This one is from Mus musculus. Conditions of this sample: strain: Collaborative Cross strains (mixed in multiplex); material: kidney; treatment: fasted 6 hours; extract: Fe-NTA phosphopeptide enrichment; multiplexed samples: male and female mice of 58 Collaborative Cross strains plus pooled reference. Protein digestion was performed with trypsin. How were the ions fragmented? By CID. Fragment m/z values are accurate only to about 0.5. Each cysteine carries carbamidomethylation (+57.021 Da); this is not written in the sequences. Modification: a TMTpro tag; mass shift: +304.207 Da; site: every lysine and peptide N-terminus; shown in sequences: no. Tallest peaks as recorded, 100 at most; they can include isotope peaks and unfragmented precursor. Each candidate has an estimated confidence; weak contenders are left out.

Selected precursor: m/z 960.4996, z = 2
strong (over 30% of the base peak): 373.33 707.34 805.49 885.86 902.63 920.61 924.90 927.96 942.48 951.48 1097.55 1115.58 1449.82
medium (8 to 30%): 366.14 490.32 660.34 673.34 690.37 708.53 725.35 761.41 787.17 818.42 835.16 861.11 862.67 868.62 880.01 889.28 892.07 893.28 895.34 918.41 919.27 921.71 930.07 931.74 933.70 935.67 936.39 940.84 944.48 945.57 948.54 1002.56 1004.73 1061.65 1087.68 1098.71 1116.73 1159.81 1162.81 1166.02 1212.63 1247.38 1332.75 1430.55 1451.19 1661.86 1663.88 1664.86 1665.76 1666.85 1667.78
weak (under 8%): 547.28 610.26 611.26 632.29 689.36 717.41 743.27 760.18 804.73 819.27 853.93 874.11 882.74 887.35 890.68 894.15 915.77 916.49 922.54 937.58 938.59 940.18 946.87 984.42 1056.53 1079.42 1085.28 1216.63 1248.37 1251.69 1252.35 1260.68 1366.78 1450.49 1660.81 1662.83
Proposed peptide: GQGLTGPSLPPGT[Phospho]PTR
Confidence: 0.98
Modifications: phosphorylation on T13
Chemical formula: C74[13C]7H136N21[15N]2O28P
Calculated monoisotopic mass: 1918.9838 Da
Error: +0.4 ppm
Intensity explained: 41%
Bond coverage: 11 of 15
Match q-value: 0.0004
From protein: Peroxisomal bifunctional enzyme (Ehhadh, Q9DBM2)
Location: 531-546
Organism: Mus musculus
Observed mass: 1918.985 Da
Assignments:
1115.58	b9
805.49	y7
707.34	y7-H3PO4
1097.55	b9-H2O
951.48	prec-H2O++
1449.82	b13-H3PO4
373.33	y3
761.41	b5
1061.65	y11-H3PO4
660.34	b4
818.42	b6
1002.56	b8
1116.73	b9 isotope
708.53	y7-H3PO4 isotope
918.41	y8
1098.71	b9-H2O isotope
1212.63	b10
1430.55	y14
490.32	b2
1332.75	y14-H3PO4
610.26	y6-H3PO4
1260.68	y12
984.42	b8-H2O
547.28	b3
632.29	a4
611.26	y5
743.27	b5-H2O
1366.78	b12
819.27	b6 isotope